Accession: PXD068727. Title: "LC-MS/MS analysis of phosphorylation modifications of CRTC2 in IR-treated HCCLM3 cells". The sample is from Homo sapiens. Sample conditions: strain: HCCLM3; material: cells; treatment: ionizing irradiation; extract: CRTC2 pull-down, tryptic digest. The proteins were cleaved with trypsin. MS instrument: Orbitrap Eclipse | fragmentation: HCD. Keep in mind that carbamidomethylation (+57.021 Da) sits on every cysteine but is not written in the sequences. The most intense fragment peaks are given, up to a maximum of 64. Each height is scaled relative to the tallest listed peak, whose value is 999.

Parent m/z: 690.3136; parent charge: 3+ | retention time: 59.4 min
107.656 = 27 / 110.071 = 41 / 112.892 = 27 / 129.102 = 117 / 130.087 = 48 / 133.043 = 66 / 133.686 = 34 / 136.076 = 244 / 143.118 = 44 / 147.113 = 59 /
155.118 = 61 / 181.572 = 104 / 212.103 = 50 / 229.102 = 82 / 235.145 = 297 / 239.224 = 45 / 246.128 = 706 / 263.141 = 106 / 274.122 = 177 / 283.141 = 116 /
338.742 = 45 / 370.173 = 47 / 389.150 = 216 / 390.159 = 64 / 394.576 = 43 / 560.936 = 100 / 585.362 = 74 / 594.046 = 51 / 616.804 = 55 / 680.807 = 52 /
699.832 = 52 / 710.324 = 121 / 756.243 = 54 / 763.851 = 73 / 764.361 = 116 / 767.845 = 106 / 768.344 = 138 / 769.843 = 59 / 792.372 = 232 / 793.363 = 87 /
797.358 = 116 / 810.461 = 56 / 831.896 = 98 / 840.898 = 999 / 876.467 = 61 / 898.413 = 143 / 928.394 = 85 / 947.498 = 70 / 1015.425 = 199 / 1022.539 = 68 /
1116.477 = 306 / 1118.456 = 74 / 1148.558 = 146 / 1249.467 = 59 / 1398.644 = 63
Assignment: CLDPGGASYSCCRPLLDK
ID confidence: probable, 90%
Formula: C85H137N25O29S3 | Explained intensity: 55% | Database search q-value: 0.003 | Taxon: Homo sapiens | Order not shown by the fragments: C1-L2, G5-A7, S8-Y9, S10-R13, P14-D17
Fragment assignments: 129.102 [y1-18], 130.087 [y1-17], 133.043 [a1], 136.076 [Y immonium], 147.113 [y1], 212.103 [internal PGG], 246.128 [a2], 274.122 [b2], 283.141 [internal PGGA], 370.173 [internal PGGAS], 389.150 [b3], 560.936 [y15^3], 585.362 [y5], 699.832 [y11^2], 792.372 [y14^2], 831.896 [y15-18^2], 840.898 [y15^2], 898.413 [y16^2], 1148.558 [y9], 1398.644 [y11]